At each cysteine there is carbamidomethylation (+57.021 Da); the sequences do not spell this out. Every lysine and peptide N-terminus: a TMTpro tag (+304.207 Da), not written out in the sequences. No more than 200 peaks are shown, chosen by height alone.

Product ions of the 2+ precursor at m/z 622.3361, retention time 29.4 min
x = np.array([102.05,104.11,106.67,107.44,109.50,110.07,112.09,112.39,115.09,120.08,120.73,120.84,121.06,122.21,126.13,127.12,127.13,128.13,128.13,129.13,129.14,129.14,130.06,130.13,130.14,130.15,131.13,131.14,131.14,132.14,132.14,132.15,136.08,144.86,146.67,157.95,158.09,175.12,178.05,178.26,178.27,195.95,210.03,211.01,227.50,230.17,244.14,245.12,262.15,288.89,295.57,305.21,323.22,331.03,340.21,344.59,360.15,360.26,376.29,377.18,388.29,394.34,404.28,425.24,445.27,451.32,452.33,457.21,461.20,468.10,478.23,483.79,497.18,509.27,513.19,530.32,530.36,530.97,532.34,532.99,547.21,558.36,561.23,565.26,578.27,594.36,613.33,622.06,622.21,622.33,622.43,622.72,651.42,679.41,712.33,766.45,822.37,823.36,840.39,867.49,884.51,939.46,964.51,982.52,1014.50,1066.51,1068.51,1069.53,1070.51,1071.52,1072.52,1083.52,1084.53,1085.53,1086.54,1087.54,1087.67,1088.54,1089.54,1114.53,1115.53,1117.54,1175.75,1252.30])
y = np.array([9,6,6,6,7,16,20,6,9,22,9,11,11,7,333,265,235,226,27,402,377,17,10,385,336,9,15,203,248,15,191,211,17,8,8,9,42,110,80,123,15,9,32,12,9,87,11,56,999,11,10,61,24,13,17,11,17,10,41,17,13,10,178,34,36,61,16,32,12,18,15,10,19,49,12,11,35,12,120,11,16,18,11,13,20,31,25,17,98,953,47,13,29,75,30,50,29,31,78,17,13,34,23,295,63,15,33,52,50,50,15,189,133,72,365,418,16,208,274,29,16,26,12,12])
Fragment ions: y1 (175.12) | y2 (262.15) | y3 (377.18) | y4 (478.23) | y5 (565.26) | y6 (712.33) | y7 (840.39) | b1 (404.28) | b2 (532.34) | b3 (679.41) | b4 (766.45) | b5 (867.49) | b6 (982.52) | y1-NH3 (158.09) | y2-H2O (244.14) | y2-NH3 (245.12) | y3-NH3 (360.15) | y4-NH3 (461.20) | y7-H2O (822.37) | y7-NH3 (823.36) | b6-H2O (964.51) | a1 (376.29) | a3 (651.42) | prec-H2O++ (613.33) | prec++ (622.33) | immonium R-NH3 (112.09) | immonium F (120.08) | intact tag (305.21) | reporter (126.13) | reporter (127.12) | reporter (127.13) | reporter (128.13) | reporter (128.13) | reporter (129.13) | reporter (129.14) | reporter (129.14) | reporter (130.13) | reporter (130.14) | reporter (130.15) | reporter (131.13) | reporter (131.14) | reporter (131.14) | reporter (132.14) | reporter (132.14) | reporter (132.15)
Best hit: VQFSTDSR - 0.99
Molecular formula: C47[13C]7H87N13[15N]2O18
Matched intensity: 67%
Cleavages seen: 7 of 7
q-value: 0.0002
From protein: Protein unc-45 homolog B (Unc45b, Q8CGY6)
Location: 130-137
Taxon: Mus musculus
Order not shown by the fragments: none

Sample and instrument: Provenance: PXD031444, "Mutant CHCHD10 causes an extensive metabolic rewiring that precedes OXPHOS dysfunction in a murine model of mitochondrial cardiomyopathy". In terms of species, the sample is from Mus musculus. The study asks how mutant CHCHD10 drives metabolic rewiring and the mitochondrial integrated stress response in the heart before bioenergetic failure. Heart tissue from CHCHD10 knock-in mutant mice and wild-type controls was profiled by proteomics. The sample: material: heart. The protein sample was treated with trypsin for digestion. Instrument = Orbitrap Fusion Lumos; fragmentation = HCD.